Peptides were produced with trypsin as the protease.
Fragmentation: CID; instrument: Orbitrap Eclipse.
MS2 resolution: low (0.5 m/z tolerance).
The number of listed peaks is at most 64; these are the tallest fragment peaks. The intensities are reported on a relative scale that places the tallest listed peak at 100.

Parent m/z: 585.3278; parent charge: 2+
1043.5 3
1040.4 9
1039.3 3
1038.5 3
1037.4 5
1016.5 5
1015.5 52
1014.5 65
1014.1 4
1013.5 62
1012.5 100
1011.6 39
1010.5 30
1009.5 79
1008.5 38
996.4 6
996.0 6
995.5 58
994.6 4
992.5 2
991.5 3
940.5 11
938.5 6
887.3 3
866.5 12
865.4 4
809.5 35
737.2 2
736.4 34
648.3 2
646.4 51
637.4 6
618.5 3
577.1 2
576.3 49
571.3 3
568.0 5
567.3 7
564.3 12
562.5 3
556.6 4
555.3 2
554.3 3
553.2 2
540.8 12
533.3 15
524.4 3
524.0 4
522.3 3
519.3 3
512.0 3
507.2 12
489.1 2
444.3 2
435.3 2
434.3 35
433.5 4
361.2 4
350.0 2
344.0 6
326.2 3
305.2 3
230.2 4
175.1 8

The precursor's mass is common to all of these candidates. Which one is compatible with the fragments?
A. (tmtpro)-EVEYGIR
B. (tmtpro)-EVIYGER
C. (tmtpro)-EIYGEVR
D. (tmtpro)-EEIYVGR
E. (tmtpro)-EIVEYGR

B = (tmtpro)-EVIYGER. b and y ions matched to peaks: 6 for A, 11 for B, 5 for C, 5 for D and 7 for E.

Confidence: almost certain
Ion assignments:
y1 175.1
y3 361.2
b1 434.3
b1 M+1 435.3
y4-NH3 507.2
y4 524.4
b2 533.3
prec-H2O 2+ 576.3
a3 618.5
y5 637.4
b3 646.4
y6 736.4
y6 M+1 737.2
b4 809.5
b5 866.5
b6 995.5